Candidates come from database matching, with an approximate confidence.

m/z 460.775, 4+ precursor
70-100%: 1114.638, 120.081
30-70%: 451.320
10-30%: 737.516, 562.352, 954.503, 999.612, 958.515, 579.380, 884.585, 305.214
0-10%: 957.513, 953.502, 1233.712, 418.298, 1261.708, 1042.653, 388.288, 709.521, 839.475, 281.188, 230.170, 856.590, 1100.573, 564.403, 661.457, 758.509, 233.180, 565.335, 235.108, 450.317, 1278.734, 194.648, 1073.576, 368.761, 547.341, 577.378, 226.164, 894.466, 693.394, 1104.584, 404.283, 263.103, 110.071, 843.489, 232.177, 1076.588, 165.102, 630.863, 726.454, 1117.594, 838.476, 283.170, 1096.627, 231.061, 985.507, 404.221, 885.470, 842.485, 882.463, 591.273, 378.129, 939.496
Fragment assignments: 451.32 is y(1), 226.16 is y(1)^2+, 579.38 is y(2), 737.52 is b(1), 884.59 is b(2), 999.61 is b(3), 1114.64 is b(4), 1261.71 is b(5), 562.35 is y(2)-NH3, 1096.63 is b(4)-H2O, 709.52 is a(1), 856.59 is a(2), 1233.71 is a(5), 231.06 is internal DD, 235.11 is internal FD-CO, 263.10 is internal FD, 378.13 is internal FDD, 120.08 is imm F, 305.21 is tag ion
What it could be:
1. (tmtpro)-K(tmtpro)FDDFQK(tmtpro)	0.99
Modified residues: a TMTpro tag on the N-terminus, a TMTpro tag on K1 and a TMTpro tag on K7
Monoisotopic mass: 1839.0712 Da
Bonds covered: 6 of 6
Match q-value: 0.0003
Order taken from the database: none

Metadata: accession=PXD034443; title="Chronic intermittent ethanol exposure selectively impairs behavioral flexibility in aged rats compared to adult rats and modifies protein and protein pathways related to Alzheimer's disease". The material is from Rattus norvegicus. Proteolytic enzyme: trypsin. Acquisition was done on Q Exactive HF.